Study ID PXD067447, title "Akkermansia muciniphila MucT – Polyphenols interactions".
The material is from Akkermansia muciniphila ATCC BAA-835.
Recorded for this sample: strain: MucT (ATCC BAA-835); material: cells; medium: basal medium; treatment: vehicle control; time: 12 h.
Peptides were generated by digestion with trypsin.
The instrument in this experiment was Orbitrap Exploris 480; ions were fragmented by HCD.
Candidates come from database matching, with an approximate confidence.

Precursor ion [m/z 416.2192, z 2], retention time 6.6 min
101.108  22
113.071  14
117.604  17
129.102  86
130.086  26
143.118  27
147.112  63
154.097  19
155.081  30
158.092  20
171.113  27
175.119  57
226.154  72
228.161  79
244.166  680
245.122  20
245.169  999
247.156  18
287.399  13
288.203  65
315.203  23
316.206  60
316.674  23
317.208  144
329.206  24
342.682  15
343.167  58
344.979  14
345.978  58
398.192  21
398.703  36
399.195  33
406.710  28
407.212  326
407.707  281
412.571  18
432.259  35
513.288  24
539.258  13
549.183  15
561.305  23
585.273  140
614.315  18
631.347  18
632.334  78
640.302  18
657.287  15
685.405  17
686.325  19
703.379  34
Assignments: 101.108: imm(K), 129.102: y(1)-H2O, 130.086: y(1)-NH3, 147.112: y(1), 316.674: y(5)++, 343.167: b(6)++, 407.212: prec-H2O++, 407.707: prec-NH3++, 432.259: y(3), 539.258: b(5)-NH3, 561.305: y(4), 614.315: y(5)-H2O, 632.334: y(5), 703.379: y(6)
Suggested sequence: QAAEREK, 0.98
Elemental formula: C33H58N12O13 | Calculated mass: 830.4246 Da | Share of listed intensity explained: 27% | Bond coverage: 5 of 6 | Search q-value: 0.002 | Taxon: Akkermansia muciniphila | Observed mass: 830.424 Da